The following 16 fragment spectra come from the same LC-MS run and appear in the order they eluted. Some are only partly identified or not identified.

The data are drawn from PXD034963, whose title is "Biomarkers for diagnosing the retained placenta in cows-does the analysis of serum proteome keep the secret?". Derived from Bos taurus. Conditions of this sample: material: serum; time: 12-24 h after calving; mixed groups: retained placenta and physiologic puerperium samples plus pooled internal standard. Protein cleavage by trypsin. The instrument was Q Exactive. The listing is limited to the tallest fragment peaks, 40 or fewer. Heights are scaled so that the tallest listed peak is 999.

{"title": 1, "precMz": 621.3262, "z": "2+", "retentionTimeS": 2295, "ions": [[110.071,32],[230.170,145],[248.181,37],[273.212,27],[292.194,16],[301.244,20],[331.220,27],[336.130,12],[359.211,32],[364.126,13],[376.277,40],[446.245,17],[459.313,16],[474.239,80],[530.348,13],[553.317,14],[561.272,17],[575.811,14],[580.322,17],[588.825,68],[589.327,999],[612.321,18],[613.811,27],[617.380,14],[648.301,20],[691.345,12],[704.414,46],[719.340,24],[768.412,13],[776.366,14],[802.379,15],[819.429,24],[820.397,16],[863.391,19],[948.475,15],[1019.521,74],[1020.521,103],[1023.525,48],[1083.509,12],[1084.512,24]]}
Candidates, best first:
1) [+229.1629]-EDSSAM[+15.9949]K[+229.1629], 0.90
Share of listed intensity explained: 71%; Protein match: Pregnancy zone protein (LOC506828, F1MJK3); Residues: 735-741; Measured neutral mass: 1240.638 Da
Identified fragments:
  589.33 p-CH4SO^2
  230.17 cleaved tag
  474.24 b2
  704.41 y5-CH4SO
  376.28 y1
  359.21 b1
  331.22 a1
  719.34 b5
  648.30 b4
  612.32 p-H2O^2
  446.25 a2
  561.27 b3
  459.31 y2-CH4SO
  802.38 b6-CH4SO
  617.38 y4-CH4SO
  768.41 y5
  530.35 y3-CH4SO
  691.35 a5

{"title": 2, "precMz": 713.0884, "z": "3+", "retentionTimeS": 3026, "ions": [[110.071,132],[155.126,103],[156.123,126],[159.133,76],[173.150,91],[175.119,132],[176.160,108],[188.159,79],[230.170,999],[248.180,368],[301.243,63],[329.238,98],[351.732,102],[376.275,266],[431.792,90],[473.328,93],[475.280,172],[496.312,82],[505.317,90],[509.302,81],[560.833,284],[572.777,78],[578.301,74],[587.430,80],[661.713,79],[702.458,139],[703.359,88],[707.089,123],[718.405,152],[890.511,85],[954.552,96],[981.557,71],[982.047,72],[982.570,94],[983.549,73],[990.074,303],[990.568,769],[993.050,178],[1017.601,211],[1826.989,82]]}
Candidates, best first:
1) [+229.1629]-K[+229.1629]DSLDEEK[+229.1629]EK[+229.1629], 0.99
Share of listed intensity explained: 42%; Protein match: ferroxidase (CP, A0A3Q1NJB1); Residues: 202-211; Measured neutral mass: 2136.243 Da
Identified fragments:
  230.17 cleaved tag
  560.83 y5^2
  376.28 y1
  1017.60 b5
  718.41 y8^2
  702.46 b2
  707.09 p-H2O^3
  351.73 b2^2
  431.79 y3^2
  505.32 y2
  496.31 y4^2
  509.30 b5^2
  587.43 b1

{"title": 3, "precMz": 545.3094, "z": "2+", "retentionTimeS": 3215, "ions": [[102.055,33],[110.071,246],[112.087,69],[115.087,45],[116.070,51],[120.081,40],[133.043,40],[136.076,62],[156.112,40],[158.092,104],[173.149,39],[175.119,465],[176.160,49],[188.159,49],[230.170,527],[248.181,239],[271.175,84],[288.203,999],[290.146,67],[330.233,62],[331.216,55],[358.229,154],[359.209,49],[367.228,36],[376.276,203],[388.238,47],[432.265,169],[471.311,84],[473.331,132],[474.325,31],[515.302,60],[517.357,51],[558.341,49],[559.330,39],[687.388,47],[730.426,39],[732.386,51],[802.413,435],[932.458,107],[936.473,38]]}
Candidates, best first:
1) [+229.1629]-QISEDLR, 0.99
Share of listed intensity explained: 61%; Protein match: Fibrinogen alpha chain (FGA, P02672); Residues: 132-138; Measured neutral mass: 1088.604 Da
Identified fragments:
  288.20 y2
  230.17 cleaved tag
  175.12 y1
  802.41 b5
  358.23 b1
  158.09 y1-NH3
  471.31 b2
  271.18 y2-NH3
  112.09 imm. R-NH3
  330.23 a1
  732.39 y6
  558.34 b3
  687.39 b4
  102.06 imm. E

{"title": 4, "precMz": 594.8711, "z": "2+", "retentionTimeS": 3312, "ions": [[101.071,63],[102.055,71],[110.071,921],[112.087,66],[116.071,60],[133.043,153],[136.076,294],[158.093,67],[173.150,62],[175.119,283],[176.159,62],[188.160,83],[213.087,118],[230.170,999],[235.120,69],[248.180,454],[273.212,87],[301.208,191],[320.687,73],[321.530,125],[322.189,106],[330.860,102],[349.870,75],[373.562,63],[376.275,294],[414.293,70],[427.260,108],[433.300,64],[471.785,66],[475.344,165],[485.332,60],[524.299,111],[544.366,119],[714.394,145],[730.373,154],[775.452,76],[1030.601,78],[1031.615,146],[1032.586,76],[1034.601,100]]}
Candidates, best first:
1) [+229.1629]-ALANDVK[+229.1629], 0.95
Share of listed intensity explained: 32%; Protein match: Sulfhydryl oxidase (QSOX1, F1MM32); Residues: 83-89; Measured neutral mass: 1187.728 Da
Identified fragments:
  230.17 cleaved tag
  376.28 y1
  301.21 b1
  475.34 y2
  714.39 b5
  273.21 a1
  775.45 y5
  414.29 b2
  485.33 b3

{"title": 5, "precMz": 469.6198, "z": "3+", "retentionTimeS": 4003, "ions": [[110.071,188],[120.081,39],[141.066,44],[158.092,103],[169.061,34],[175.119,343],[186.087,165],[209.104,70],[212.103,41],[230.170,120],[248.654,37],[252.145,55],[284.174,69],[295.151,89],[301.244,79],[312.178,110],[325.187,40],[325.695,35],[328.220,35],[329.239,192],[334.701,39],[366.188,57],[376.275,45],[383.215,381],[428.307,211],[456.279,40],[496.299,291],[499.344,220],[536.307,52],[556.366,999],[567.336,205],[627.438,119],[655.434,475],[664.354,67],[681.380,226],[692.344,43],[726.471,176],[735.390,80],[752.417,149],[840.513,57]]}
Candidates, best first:
1) [+229.1629]-VVAGVANALAHR, 0.99
Share of listed intensity explained: 91%; Protein match: Hemoglobin subunit beta (HBB, P02070); Residues: 132-143; Measured neutral mass: 1405.838 Da
Identified fragments:
  556.37 b4
  655.43 b5
  383.22 y3
  175.12 y1
  496.30 y4
  681.38 y6
  499.34 b3
  428.31 b2
  567.34 y5
  329.24 b1
  110.07 imm. H
  726.47 b6
  186.09 internal AN
  752.42 y7
  230.17 cleaved tag
  627.44 a5
  312.18 y2
  158.09 y1-NH3
  295.15 y2-NH3
  735.39 y7-NH3
  301.24 a1
  209.10 internal AH
  284.17 y5^2
  664.35 y6-NH3
  840.51 b7
  366.19 y3-NH3
  248.65 y4^2

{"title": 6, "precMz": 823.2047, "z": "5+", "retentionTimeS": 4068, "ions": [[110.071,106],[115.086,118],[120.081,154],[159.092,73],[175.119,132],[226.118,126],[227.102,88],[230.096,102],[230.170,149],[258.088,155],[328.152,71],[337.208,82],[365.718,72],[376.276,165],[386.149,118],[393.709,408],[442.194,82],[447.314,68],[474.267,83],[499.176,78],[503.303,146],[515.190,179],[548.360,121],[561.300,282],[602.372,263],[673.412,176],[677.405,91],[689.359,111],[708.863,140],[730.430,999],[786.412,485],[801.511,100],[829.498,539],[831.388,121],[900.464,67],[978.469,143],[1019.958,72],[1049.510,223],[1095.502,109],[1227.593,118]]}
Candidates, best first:
1) [+229.1629]-ATTVAGVPC[+57.0215]QEWAAQEPHHHSIFTPETNPQSGLER, 0.90
Share of listed intensity explained: 74%; Protein match: Plasminogen (PLG, E1B726); Residues: 512-546; Measured neutral mass: 4110.987 Da
Identified fragments:
  730.43 b6
  829.50 b7
  786.41 y7
  393.71 y7^2
  561.30 y5
  602.37 b4
  515.19 internal PC[+57.0215]QE
  673.41 b5
  258.09 internal PC[+57.0215]
  120.08 imm. F
  230.17 cleaved tag
  503.30 b3
  175.12 y1
  226.12 internal PQ
  1227.59 y11
  386.15 internal PC[+57.0215]Q
  689.36 y6
  110.07 imm. H
  230.10 internal PC[+57.0215]-CO
  227.10 internal EP
  474.27 y4
  442.19 internal PETN
  159.09 imm. W
  328.15 internal TPE

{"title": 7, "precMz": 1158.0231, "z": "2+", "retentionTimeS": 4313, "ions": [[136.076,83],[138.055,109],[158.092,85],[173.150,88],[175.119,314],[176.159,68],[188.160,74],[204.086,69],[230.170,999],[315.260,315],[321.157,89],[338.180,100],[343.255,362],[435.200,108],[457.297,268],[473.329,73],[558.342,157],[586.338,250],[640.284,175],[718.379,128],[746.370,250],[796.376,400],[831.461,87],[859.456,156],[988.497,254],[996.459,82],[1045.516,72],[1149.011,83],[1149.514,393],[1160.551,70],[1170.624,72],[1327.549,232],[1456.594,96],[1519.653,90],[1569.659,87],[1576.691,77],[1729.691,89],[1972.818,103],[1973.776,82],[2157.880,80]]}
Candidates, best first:
1) [+229.1629]-LNEC[+57.0215]LEGNC[+57.0215]AEGVGMNYR, 0.99
Share of listed intensity explained: 87%; Protein match: Prothrombin (F2, P00735); Residues: 101-118; Measured neutral mass: 2314.032 Da
Identified fragments:
  230.17 cleaved tag
  796.38 y7
  1149.51 p-NH3^2
  343.26 b1
  315.26 a1
  175.12 y1
  457.30 b2
  988.50 b6
  586.34 b3
  746.37 b4
  1327.55 y12
  640.28 y5
  558.34 a3
  859.46 b5
  718.38 a4
  435.20 y3-NH3
  338.18 y2
  1456.59 y13
  1519.65 b11
  1729.69 y15
  321.16 y2-NH3
  831.46 a5
  1569.66 y14
  158.09 y1-NH3
  136.08 imm. Y
  1149.01 p-H2O^2
  996.46 y9
  1576.69 b12
  1045.52 b7

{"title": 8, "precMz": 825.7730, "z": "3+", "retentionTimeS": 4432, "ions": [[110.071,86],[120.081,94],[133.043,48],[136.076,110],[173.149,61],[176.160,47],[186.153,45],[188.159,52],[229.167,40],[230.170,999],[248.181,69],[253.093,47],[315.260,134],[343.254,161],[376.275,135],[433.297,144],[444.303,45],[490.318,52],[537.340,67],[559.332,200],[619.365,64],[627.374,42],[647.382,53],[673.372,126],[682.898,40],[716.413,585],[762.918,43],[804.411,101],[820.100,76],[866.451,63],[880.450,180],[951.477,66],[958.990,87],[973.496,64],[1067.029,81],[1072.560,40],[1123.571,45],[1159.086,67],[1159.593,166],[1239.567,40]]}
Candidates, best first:
1) [+229.1629]-ITDNMFC[+57.0215]AGYK[+229.1629]PGEGK[+229.1629], 0.99
Share of listed intensity explained: 79%; Protein match: Prothrombin (F2, P00735); Residues: 547-562; Measured neutral mass: 2474.297 Da
Identified fragments:
  230.17 cleaved tag
  716.41 y5
  559.33 b3
  880.45 b11^2
  343.25 b1
  433.30 y2
  376.28 y1
  315.26 a1
  673.37 b4
  136.08 imm. Y
  804.41 b5
  120.08 imm. F
  958.99 y13^2
  1067.03 y15^2
  820.10 p-NH3^3
  537.34 y6^2
  951.48 b6
  619.37 y4
  647.38 y8^2
  133.04 imm. C(cam)
  444.30 b2
  762.92 y10^2
  1239.57 b9
  682.90 y9^2

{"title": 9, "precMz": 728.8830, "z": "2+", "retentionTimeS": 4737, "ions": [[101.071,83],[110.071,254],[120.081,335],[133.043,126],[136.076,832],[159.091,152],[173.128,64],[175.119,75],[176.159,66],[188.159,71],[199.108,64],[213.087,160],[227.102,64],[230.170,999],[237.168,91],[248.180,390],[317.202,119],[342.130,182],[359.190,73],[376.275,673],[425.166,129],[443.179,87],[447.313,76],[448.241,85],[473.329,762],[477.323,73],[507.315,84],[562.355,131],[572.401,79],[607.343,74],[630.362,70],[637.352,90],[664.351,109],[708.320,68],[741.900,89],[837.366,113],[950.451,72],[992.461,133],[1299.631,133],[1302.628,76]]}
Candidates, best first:
1) [+229.1629]-SMMEEIMK[+229.1629], 0.99
Share of listed intensity explained: 30%; Protein match: Fibrinogen gamma-B chain (FGG, P12799); Residues: 112-119; Measured neutral mass: 1455.751 Da
Identified fragments:
  230.17 cleaved tag
  376.28 y1
  317.20 b1
  837.37 b5
  448.24 b2
  507.32 y2
  950.45 b6
  708.32 b4

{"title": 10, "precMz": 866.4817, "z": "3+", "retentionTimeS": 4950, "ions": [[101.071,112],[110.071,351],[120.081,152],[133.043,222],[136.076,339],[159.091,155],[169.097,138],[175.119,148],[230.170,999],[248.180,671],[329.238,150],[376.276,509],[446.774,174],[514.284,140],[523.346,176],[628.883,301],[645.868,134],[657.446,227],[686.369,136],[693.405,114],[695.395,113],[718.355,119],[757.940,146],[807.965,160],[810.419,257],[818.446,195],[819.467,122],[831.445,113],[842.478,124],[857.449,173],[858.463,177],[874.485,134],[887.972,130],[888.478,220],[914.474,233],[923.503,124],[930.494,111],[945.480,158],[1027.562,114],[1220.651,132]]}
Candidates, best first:
1) [+229.1629]-VQNDIDIYSLTVDSK[+229.1629]VSSR, 0.90
Share of listed intensity explained: 31%; Protein match: Inter-alpha-trypsin inhibitor heavy chain H4 (ITIH4, Q3T052); Residues: 30-48; Measured neutral mass: 2596.423 Da
Identified fragments:
  230.17 cleaved tag
  136.08 imm. Y
  914.47 b6
  446.77 y6^2
  329.24 b1
  175.12 y1
  686.37 b4
  842.48 y13^2
  1027.56 b7
  695.40 y11-H2O^2
  101.07 imm. Q

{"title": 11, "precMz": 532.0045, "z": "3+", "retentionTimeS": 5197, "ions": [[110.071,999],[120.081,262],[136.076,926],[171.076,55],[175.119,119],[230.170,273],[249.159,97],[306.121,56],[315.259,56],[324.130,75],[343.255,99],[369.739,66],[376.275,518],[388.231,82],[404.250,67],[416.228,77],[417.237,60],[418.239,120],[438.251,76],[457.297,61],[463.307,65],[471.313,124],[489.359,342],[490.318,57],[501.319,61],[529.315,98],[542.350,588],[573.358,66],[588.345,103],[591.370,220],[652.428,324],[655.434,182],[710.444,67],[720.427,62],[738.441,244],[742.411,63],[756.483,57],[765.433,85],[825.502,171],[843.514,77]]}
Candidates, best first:
1) [+229.1629]-IGAAITSVYLK[+229.1629], 0.99
Share of listed intensity explained: 52%; Protein match: Complement component C8 beta chain (C8B, F1N102); Residues: 385-395; Measured neutral mass: 1592.992 Da
Identified fragments:
  136.08 imm. Y
  542.35 b4
  376.28 y1
  489.36 y2
  652.43 y3
  230.17 cleaved tag
  655.43 b5
  825.50 b7-H2O
  471.31 b3
  343.26 b1
  843.51 b7
  756.48 b6
  315.26 a1

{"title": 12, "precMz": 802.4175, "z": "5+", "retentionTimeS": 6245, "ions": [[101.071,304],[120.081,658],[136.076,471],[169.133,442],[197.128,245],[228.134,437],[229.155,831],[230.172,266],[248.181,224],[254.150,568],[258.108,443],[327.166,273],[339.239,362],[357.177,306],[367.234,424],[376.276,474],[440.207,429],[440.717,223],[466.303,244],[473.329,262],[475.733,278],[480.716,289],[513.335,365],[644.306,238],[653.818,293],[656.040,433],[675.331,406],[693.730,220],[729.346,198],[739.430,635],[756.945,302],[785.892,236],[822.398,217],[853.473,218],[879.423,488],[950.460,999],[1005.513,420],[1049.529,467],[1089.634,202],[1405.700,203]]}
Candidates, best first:
1) [+229.1629]-EC[+57.0215]VGFGAVQEVPVGLVQPASAILYDYYNPEHK[+229.1629], 0.90
Share of listed intensity explained: 69%; Measured neutral mass: 4007.051 Da
Identified fragments:
  950.46 b7
  120.08 imm. F
  739.43 y4
  254.15 internal PVG
  879.42 b6
  376.28 y1
  136.08 imm. Y
  1049.53 b8
  258.11 internal QE
  169.13 internal VP-CO
  228.13 internal VQ
  367.23 internal PVGL
  1005.51 y15^2
  675.33 b4
  513.34 y2
  357.18 internal VQE
  101.07 imm. Q
  327.17 internal PASA
  230.17 cleaved tag
  197.13 internal VP
  466.30 internal PVGLV
  785.89 y10^2
  853.47 y5
  822.40 b5
  1405.70 b11
  729.35 y9^2

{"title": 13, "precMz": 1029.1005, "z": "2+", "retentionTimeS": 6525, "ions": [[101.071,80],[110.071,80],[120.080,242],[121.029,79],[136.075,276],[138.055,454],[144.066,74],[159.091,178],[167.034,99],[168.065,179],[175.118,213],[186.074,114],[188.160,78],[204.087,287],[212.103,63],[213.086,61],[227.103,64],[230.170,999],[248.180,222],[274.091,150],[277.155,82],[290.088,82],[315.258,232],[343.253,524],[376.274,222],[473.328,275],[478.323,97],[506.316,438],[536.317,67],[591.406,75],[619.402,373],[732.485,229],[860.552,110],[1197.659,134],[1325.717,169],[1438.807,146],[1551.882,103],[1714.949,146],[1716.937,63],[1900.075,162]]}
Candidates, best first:
1) [+229.1629]-LYLIQGTQVYIFLTR, 0.99
Share of listed intensity explained: 60%; Protein match: Hemopexin (HPX, Q3SZV7); Residues: 311-325; Measured neutral mass: 2056.186 Da
Identified fragments:
  230.17 cleaved tag
  343.25 b1
  506.32 b2
  619.40 b3
  136.08 imm. Y
  120.08 imm. F
  315.26 a1
  732.49 b4
  175.12 y1
  1325.72 y11
  1714.95 y14
  1438.81 y12
  1197.66 y10
  1551.88 y13
  478.32 a2
  277.16 internal YL
  101.07 imm. Q
  591.41 a3
  536.32 y4

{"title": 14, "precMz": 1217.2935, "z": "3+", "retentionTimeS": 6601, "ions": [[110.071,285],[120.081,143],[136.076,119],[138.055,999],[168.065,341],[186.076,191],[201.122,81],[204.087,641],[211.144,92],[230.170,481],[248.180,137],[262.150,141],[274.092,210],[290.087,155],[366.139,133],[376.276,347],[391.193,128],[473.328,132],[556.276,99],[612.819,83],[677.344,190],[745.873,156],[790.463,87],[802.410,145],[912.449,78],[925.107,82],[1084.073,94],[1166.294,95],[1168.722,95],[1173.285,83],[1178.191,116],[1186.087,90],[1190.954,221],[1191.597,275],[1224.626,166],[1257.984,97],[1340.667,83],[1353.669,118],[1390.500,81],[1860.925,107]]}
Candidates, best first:
1) [+229.1629]-DGWHSWLIEHLWPQGPSTVDAAFLWDK[+229.1629], 0.90
Share of listed intensity explained: 31%; Protein match: Hemopexin (HPX, A0A452DI25); Residues: 283-309; Measured neutral mass: 3648.859 Da
Identified fragments:
  230.17 cleaved tag
  376.28 y1
  110.07 imm. H
  677.34 b9^2
  1224.63 b8
  745.87 b10^2
  802.41 b11^2
  120.08 imm. F
  1353.67 b9
  556.28 b7^2
  790.46 y4
  612.82 b8^2

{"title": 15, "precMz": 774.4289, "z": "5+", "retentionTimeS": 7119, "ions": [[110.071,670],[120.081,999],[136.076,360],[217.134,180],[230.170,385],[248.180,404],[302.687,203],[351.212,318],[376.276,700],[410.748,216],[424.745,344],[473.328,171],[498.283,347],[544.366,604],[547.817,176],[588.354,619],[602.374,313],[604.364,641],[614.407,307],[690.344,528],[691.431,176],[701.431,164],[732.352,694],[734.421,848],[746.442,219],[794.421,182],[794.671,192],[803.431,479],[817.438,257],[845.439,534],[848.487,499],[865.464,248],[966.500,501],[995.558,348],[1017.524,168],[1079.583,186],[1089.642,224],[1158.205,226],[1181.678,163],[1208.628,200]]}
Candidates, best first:
1) [+229.1629]-SMQGGLVGSDETVALTAFVVIALH[+15.9949]HGLAVFPEK[+229.1629], 0.30
2) [+229.1629]-SMQGGLVGSDETVALTAFVVIALHH[+15.9949]GLAVFPEK[+229.1629], 0.30
3) something unlisted, 0.40
Measured neutral mass: 3867.108 Da
Identified fragments (best match):
  120.08 imm. F
  376.28 y1
  110.07 imm. H
  690.34 b5
  803.43 b6
  230.17 cleaved tag
  498.28 y11^3
  602.37 y3
  1089.64 y8

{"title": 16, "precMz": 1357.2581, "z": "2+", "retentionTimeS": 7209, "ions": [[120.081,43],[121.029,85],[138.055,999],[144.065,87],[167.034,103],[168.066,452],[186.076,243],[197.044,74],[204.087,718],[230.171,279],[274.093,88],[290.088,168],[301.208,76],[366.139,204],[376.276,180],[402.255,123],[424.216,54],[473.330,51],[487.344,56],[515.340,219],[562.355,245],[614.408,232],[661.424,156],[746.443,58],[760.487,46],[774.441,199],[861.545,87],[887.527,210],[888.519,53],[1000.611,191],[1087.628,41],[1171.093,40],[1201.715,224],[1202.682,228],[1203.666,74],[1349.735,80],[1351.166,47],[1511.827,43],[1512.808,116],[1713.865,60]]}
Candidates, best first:
1) [+229.1629]-ATLVC[+57.0215]LISDFYPGSVTVVWK[+229.1629], 0.99
Share of listed intensity explained: 47%; Measured neutral mass: 2712.502 Da
Identified fragments:
  230.17 cleaved tag
  562.36 y2
  614.41 b4
  1202.68 b9
  1201.72 y9
  515.34 b3
  887.53 b6
  774.44 b5
  1000.61 b7
  376.28 y1
  661.42 y3
  402.26 b2
  1512.81 b11
  861.55 y5
  1349.74 b10
  301.21 b1
  746.44 a5
  487.34 a3
  760.49 y4
  120.08 imm. F
  1511.83 y11
  1087.63 b8